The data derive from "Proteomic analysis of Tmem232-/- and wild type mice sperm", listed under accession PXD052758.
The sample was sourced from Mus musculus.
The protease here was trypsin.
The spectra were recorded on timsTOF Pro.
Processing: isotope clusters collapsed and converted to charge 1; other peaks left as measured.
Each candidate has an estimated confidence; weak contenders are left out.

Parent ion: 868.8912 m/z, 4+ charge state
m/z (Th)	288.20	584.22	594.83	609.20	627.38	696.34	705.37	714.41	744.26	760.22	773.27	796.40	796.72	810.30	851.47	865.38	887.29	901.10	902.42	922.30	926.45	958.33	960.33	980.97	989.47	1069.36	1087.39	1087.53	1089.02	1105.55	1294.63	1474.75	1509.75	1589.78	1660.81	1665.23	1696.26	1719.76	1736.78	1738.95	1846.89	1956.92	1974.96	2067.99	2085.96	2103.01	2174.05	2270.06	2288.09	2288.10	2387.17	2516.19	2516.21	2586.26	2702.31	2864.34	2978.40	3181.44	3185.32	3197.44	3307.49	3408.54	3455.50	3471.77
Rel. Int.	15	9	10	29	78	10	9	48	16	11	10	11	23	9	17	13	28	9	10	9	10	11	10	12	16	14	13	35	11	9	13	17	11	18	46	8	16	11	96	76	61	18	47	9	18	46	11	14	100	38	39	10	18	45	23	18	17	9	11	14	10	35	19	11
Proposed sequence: M[Oxidation]EW[Dioxidation]NYDAQVNAQQWADKC[Carbamidomethyl]TFSHSPIELR 0.85; other 0.15
Formula: C150H218N42O50S2
Theoretical neutral mass: 3471.5248 Da
Precursor error: +3.1 ppm
Matched intensity: 62%
Precursor neutral mass: 3471.536 Da
Order not shown by the fragments: M1-W3, K17-S21, P24-E26, L27-R28
Assigned peaks:
- y2, 288.20
- b4, 609.20
- y5, 627.38
- y6, 714.41
- y20(3+), 796.40
- y7, 851.47
- b6, 887.29
- y23(3+), 901.10
- b7, 958.33
- b8-17, 1069.36
- y18(2+), 1087.53
- y12, 1474.75
- y13, 1589.78
- y14, 1660.81
- parent(2+), 1736.78
- y15, 1846.89
- y16-18, 1956.92
- y16, 1974.96
- y17, 2103.01
- y18, 2174.05
- y19-18, 2270.06
- y19, 2288.09
- y20, 2387.17
- y22, 2586.26
- y24, 2864.34
- y25, 2978.40
- b26, 3185.32
- y27-18, 3307.49